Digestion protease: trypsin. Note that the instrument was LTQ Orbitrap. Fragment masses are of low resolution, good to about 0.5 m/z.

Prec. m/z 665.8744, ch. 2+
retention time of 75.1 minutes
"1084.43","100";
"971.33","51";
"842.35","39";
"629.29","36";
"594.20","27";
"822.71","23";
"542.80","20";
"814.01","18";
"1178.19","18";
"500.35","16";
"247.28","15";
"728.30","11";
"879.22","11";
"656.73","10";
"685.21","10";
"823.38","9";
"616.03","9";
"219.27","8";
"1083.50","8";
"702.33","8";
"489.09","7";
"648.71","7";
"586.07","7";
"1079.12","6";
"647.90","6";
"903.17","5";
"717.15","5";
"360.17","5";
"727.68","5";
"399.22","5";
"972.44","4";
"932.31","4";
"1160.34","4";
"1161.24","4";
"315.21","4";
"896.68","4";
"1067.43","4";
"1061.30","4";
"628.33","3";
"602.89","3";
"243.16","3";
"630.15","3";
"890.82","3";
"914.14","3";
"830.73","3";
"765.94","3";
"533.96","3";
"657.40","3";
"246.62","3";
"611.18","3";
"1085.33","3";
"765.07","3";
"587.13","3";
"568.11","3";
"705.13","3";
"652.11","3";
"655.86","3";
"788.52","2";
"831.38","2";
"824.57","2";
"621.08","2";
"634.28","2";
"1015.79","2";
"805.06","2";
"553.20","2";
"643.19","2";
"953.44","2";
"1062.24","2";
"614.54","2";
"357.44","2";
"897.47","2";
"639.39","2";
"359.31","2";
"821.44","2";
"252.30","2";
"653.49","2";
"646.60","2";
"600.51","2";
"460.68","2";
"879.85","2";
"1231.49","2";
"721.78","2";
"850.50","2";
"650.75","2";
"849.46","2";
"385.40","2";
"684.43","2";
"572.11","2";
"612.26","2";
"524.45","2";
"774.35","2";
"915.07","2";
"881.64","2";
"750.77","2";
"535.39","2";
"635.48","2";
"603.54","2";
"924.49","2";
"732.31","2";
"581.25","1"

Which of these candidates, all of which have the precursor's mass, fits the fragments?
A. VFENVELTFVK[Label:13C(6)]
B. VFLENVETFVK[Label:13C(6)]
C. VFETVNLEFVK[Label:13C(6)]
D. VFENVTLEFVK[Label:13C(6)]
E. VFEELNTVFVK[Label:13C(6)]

B

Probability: 99%
Matched peaks:
y3 +FVK[Label:13C(6)] 399.22
y4 +T 500.35
y5 +E 629.29
y6 +V 728.30
y7 +N 842.35
y8 +E 971.33
y9 +L 1084.43
y9^2 542.80
y10^2 +F 616.03
b2 +VF 247.28
b3 +L 360.17
b4 +E 489.09
b6 +NV 702.33
b7 +E 831.38
b8 +T 932.31
b10 +FV 1178.19
y5-H2O 611.18
y8-H2O 953.44
y9-NH3 1067.43
b5-NH3 586.07
b6-NH3 685.21
a2 219.27
p-H2O^2 656.73
b5-NH3 iso1 587.13
y5 iso1 630.15
y8 iso1 972.44
y9 iso1 1085.33